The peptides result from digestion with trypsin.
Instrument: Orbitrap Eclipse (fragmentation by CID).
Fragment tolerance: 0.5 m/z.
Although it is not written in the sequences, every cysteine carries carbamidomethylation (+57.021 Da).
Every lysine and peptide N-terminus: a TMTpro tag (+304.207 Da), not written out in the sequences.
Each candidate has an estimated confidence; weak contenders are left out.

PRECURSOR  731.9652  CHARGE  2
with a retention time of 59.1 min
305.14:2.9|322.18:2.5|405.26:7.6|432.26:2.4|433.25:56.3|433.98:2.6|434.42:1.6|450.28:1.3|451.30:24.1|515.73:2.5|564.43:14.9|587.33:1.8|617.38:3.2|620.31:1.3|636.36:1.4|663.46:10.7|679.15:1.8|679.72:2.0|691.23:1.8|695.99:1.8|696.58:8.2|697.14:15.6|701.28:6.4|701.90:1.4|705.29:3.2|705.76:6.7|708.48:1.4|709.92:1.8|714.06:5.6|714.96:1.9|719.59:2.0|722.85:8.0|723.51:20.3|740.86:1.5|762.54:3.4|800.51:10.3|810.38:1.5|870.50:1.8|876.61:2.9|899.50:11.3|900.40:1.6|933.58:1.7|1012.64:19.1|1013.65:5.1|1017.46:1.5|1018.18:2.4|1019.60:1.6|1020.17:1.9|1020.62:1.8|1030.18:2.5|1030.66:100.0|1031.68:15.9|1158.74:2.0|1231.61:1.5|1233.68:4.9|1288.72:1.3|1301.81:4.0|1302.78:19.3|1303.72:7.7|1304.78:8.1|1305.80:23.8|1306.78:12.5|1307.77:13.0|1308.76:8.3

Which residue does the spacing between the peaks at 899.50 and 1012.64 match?
A difference of 113.14 is observed; it matches leucine or isoleucine (L/I), residue mass 113.08.

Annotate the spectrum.
* 451.30 = y1 +K
* 564.43 = y2 +I
* 663.46 = y3 +V
* 762.54 = y4 +V
* 876.61 = y5 +N
* 1030.66 = y7 +PG
* 515.73 = y7(2+)
* 433.25 = b1 +Q
* 701.28 = b4 +PGN
* 800.51 = b5 +V
* 899.50 = b6 +V
* 1012.64 = b7 +I
* 405.26 = a1
* 722.85 = precursor-18(2+)
* 900.40 = b6 isotope
* 1031.68 = y7 isotope

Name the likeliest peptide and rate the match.
QPGNVVIK
Conf.: 99%

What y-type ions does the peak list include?
y1, y2, y3, y4, y5 and y7.

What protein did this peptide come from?
Cytochrome c oxidase subunit 1 (KY5_2140c, A0A291Q6I3), residues 27 to 34.

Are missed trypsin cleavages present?
Zero.

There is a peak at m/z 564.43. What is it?
The annotation at m/z 564.43 is y2, which stands for the last 2 residues (IK), charge 1+.